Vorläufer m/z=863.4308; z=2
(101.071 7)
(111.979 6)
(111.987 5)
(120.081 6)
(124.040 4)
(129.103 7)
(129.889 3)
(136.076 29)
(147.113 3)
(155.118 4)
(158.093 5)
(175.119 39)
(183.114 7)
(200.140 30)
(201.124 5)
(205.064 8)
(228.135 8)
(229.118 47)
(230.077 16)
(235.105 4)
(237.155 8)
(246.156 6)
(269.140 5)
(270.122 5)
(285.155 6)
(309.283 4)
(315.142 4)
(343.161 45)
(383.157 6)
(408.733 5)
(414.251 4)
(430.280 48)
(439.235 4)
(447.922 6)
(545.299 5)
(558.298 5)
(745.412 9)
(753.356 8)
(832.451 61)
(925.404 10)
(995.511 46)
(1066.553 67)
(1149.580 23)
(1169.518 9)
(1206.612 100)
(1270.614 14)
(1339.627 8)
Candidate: IDNLGM[Oxidation]AYSSIDALAR - very high
Molecular formula: C73H120N20O26S
Cleavages seen: 11 of 15
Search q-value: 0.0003
Source protein: M18 family aminopeptidase (TPE_0818, S6A870)
Marked peaks:
136.08 → imm. Y
158.09 → y1-NH3
175.12 → y1
200.14 → int(NL-CO)
201.12 → a2
205.06 → int(GM[Oxidation])
228.14 → int(NL)
229.12 → b2
230.08 → int(DN)
246.16 → y2
285.16 → int(NLG)
343.16 → b3
430.28 → y4
545.30 → y5
745.41 → y7
832.45 → y8
995.51 → y9
1066.55 → y10
1206.61 → y12-CH4SO
1270.61 → y12
Apparently also in the isolation window: QWAGIMIGDEAYAGSR (2+, m/z 862.91): b2 315.14, y7 753.36, y9 925.40, y11 1169.52, y13 1339.63

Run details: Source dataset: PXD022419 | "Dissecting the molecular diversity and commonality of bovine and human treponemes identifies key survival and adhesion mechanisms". Recorded for this sample: organism: Treponema pedis; material: cell pellet. Proteins were proteolysed with trypsin. Data were collected on Q Exactive.